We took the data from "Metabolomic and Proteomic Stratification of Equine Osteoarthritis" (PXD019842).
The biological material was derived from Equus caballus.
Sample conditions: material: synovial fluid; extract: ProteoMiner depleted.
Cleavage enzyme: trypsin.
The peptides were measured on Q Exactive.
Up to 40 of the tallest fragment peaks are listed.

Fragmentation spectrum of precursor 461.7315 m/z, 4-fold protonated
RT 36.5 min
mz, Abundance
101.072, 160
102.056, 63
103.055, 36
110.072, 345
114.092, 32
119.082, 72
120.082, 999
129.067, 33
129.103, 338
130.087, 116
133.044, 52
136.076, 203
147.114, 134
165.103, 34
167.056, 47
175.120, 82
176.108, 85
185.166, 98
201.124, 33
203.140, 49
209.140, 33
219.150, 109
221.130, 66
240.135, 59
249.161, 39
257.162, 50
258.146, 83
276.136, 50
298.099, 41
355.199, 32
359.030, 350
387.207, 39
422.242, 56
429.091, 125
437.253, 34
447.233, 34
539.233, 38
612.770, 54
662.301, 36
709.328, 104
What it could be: {"VFTC[Carbamidomethyl]HVEHQQGVFQK": 0.60}
Precursor neutral mass: 1842.897 Da
Peaks accounted for: 147.114 is y1, 422.242 is y3, 662.301 is b11 2+, 129.103 is y1-H2O, 130.087 is y1-NH3, 257.162 is y2-H2O, 258.146 is y2-NH3, 219.150 is a2, 276.136 is int. FQ, 298.099 is int. C[Carbamidomethyl]H, 101.072 is Q immonium, 102.056 is E immonium, 110.072 is H immonium, 120.082 is F immonium, 133.044 is C(cam) immonium